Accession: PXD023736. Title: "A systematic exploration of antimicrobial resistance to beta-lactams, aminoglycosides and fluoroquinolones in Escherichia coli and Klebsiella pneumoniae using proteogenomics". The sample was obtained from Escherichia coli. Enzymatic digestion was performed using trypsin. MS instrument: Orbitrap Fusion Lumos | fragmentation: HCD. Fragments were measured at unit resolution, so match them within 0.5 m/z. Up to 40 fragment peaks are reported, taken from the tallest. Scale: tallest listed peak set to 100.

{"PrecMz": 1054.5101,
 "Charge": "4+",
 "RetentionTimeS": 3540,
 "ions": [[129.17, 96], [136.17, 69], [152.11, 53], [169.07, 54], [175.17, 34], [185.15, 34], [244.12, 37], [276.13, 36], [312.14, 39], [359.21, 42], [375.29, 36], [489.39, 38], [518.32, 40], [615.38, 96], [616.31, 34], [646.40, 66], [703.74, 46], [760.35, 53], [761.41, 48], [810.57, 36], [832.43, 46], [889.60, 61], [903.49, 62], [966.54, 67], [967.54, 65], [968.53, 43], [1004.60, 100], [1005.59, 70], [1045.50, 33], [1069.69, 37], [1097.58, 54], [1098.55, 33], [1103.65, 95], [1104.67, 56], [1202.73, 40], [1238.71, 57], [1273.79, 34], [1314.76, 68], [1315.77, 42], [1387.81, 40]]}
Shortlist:
* C(+57.02)DKPVVMVGAMRPSTSM(+15.99)SADGPFNLYNAVVTAADKASANR (35%)
* C(+57.02)DKPVVM(+15.99)VGAMRPSTSMSADGPFNLYNAVVTAADKASANR (30%)
* C(+57.02)DKPVVMVGAM(+15.99)RPSTSMSADGPFNLYNAVVTAADKASANR (25%)
From protein: L-asparaginase 2 (ansB, P00805)
Protein positions: 127-166
Protein's organism: Escherichia coli
Precursor neutral mass: 4214.011 Da
Peak identities, taking the likeliest candidate:
136.17	Imm-Y
175.17	y1
276.13	b2
518.32	y5
646.40	y6
761.41	y7
832.43	y8
903.49	y9
1004.60	y10
1005.59	y10 13C
1097.58	y21^2 or b21^2
1103.65	y11
1104.67	y11 13C
1202.73	y12
1273.79	y13
1387.81	y14